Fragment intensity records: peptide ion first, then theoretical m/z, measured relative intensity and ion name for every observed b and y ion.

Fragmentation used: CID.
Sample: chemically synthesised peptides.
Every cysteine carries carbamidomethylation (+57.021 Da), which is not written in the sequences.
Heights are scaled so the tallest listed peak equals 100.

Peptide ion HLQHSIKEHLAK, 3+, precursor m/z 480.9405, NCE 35
• 147.113   4 y1
• 218.150   7 y2
• 251.150   19 b2
• 258.638   6 b4^2+
• 302.154   13 b5^2+
• 331.234   6 y3
• 358.696   6 b6^2+
• 363.219   6 y6^2+
• 379.209   4 b3
• 419.761   6 y7^2+
• 422.743   9 b7^2+
• 463.277   28 y8^2+
• 468.293   9 y4
• 516.268   7 b4
• 531.806   6 y9^2+
• 555.794   11 b9^2+
• 595.836   19 y10^2+
• 597.336   15 y5
• 603.300   11 b5
• 612.336   33 b10^2+
• 647.854   100 b11^2+
• 652.378   20 y11^2+
• 716.384   7 b6
• 725.430   15 y6
• 838.515   6 y7

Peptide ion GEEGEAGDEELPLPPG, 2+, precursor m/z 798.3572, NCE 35
• 270.145   41 y3
• 316.114   3 b3
• 373.135   1 b4
• 383.229   3 y4
• 480.282   18 y5
• 502.178   13 b5
• 573.215   9 b6
• 593.366   52 y6
• 630.237   3 b7
• 722.408   5 y7
• 745.263   14 b8
• 851.451   12 y8
• 874.306   6 b9
• 966.478   3 y9
• 1003.349   53 b10
• 1023.499   18 y10
• 1094.536   36 y11
• 1116.433   33 b11
• 1213.485   1 b12
• 1223.579   4 y12
• 1280.600   5 y13
• 1326.570   100 b13
• 1423.622   3 b14

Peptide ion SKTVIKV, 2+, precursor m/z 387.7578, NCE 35
• 118.086   4 y1
• 216.134   45 b2
• 229.670   3 y4^2+
• 246.181   18 y2
• 317.182   7 b3
• 329.218   15 b6^2+
• 344.242   6 y6^2+
• 359.265   14 y3
• 416.250   6 b4
• 458.334   17 y4
• 529.334   31 b5
• 559.381   100 y5
• 657.429   19 b6

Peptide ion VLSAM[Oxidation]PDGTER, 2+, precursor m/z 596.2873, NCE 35
• 213.160   6 b2
• 300.192   3 b3
• 304.162   1 y2
• 371.229   3 b4
• 405.209   8 y3
• 411.177   5 y7^2+
• 446.695   4 y8^2+
• 462.231   5 y4
• 490.211   37 y9^2+
• 518.264   36 b5
• 546.753   5 y10^2+
• 577.258   9 y5
• 674.310   100 y6
• 730.344   4 b7
• 821.346   21 y7
• 892.383   9 y8
• 979.415   35 y9
• 1017.456   2 b10

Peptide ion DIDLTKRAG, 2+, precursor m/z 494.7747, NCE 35
• 229.118   18 b2
• 266.664   3 y5^2+
• 303.178   15 y3
• 323.206   33 y6^2+
• 343.690   1 b6^2+
• 344.145   37 b3
• 380.719   95 y7^2+
• 421.740   12 b7^2+
• 431.272   28 y4
• 437.261   100 y8^2+
• 457.229   13 b4
• 532.320   70 y5
• 558.277   6 b5
• 645.404   35 y6
• 686.372   2 b6
• 760.431   63 y7
• 842.473   2 b7

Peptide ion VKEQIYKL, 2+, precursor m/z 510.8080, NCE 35
• 228.171   15 b2
• 243.140   5 b4^2+
• 260.197   17 y2
• 299.682   2 b5^2+
• 357.213   12 b3
• 381.213   6 b6^2+
• 397.226   7 y6^2+
• 423.260   23 y3
• 445.261   20 b7^2+
• 461.274   59 y7^2+
• 485.272   21 b4
• 536.344   11 y4
• 598.356   23 b5
• 664.403   28 y5
• 761.419   74 b6
• 793.445   100 y6
• 889.514   15 b7
• 921.540   5 y7

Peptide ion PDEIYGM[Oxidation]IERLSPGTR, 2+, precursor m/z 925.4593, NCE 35
• 342.130   1 b3
• 430.241   10 y4
• 455.214   2 b4
• 514.796   1 y9^2+
• 517.273   4 y5
• 588.314   2 y10^2+
• 616.824   3 y11^2+
• 618.277   2 b5
• 630.357   6 y6
• 667.326   2 b11^2+
• 698.356   3 y12^2+
• 710.842   1 b12^2+
• 754.898   17 y13^2+
• 759.369   2 b13^2+
• 786.458   19 y7
• 787.880   63 b14^2+
• 819.419   100 y14^2+
• 822.334   4 b7
• 838.403   3 b15^2+
• 876.933   4 y15^2+
• 935.418   1 b8
• 1028.585   1 y9
• 1064.460   3 b9
• 1175.620   2 y10
• 1232.642   1 y11
• 1333.646   2 b11
• 1420.678   5 b12
• 1675.800   2 b15

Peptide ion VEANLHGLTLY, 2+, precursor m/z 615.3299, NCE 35
• 182.081   21 y1
• 229.118   11 b2
• 295.165   31 y2
• 300.155   3 b3
• 352.192   2 y6^2+
• 396.213   16 y3
• 414.198   4 b4
• 468.251   17 b9^2+
• 501.274   19 y9^2+
• 509.297   4 y4
• 524.793   100 b10^2+
• 527.282   3 b5
• 566.318   4 y5
• 664.341   8 b6
• 703.377   10 y6
• 721.363   3 b7
• 816.461   4 y7
• 834.447   44 b8
• 930.504   7 y8
• 935.495   55 b9
• 1001.541   26 y9
• 1048.579   66 b10
• 1130.584   2 y10